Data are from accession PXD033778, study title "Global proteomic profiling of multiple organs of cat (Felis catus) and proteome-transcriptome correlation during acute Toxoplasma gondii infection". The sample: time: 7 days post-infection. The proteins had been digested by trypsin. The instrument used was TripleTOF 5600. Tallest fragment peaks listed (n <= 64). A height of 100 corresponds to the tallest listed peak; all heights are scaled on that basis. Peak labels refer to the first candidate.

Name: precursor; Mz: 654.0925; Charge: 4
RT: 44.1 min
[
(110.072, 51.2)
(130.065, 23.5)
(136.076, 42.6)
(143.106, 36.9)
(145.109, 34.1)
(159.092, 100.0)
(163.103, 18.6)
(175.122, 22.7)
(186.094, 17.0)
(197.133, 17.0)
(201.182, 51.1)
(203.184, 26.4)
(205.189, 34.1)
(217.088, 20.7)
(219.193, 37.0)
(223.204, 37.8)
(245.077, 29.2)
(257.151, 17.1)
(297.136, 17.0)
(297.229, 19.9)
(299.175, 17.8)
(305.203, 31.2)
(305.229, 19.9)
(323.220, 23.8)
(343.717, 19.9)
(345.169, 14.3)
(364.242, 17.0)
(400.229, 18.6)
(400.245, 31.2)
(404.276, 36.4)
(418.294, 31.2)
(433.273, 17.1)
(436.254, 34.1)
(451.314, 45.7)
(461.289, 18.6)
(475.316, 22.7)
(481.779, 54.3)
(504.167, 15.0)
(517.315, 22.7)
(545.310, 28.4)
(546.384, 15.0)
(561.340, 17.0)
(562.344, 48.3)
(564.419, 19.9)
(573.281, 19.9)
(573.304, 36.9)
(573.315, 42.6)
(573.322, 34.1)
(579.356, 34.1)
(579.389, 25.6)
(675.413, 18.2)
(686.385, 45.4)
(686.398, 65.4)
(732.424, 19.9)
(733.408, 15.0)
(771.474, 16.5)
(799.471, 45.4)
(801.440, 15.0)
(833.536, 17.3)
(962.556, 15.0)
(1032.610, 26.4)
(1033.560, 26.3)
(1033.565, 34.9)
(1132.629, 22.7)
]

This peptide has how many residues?
Residues: 17.

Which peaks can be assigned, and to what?
110.072 Imm-H
136.076 Imm-Y
299.175 AVQ internal
400.245 b4++
436.254 b1+
451.314 y1+
481.779 b5++
545.310 a2+
562.344 y2-NH3+
573.315 b2+
686.398 b3+
799.471 b4+
962.556 b5+
1033.565 b6+
1132.629 b7+

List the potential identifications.
[iTRAQ8plex]-MHLLYAVQGQMDEDVQK[iTRAQ8plex] (prob. 0.99)

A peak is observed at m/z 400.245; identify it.
The m/z 400.245 peak is b4++, meaning the first 4 residues (MHLL), charge 2+.

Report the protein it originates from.
Retinoic acid induced 14 (RAI14, A0ABI7Y6W0), residues 954 to 970.

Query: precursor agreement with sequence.
Referenced to the computed m/z of 654.0961, the error is -5.5 ppm.